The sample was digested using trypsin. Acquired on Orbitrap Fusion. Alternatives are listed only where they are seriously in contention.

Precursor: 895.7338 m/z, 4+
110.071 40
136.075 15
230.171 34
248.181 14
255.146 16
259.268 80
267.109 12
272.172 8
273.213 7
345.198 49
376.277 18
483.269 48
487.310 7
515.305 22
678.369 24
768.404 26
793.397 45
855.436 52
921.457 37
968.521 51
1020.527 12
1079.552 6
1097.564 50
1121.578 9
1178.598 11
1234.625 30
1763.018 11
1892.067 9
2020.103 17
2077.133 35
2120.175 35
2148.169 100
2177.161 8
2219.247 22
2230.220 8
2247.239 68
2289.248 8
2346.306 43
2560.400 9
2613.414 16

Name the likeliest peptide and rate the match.
- (+229.16)-N(+0.98)GLYDQVTGILK(+229.16)EEGAVVHELSGVEPNPR | firm, 99%

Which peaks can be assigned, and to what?
272.172	y2
483.269	y4
768.404	y7
855.436	y8
968.521	y9
1097.564	y10
1234.625	y11
2289.248	y19
2560.400	y22
345.198	b1
515.305	b3
678.369	b4
793.397	b5
921.457	b6
1020.527	b7
1121.578	b8
1178.598	b9
2020.103	b14
2077.133	b15
2148.169	b16
2247.239	b17
2346.306	b18
255.146	y2-NH3
1079.552	y10-H2O
2230.220	b17-NH3
487.310	a3
2120.175	a16
2219.247	a17
267.109	internal HE
110.071	Imm-H
136.075	Imm-Y
230.171	cleaved tag

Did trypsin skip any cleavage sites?
1, C-terminal to K12.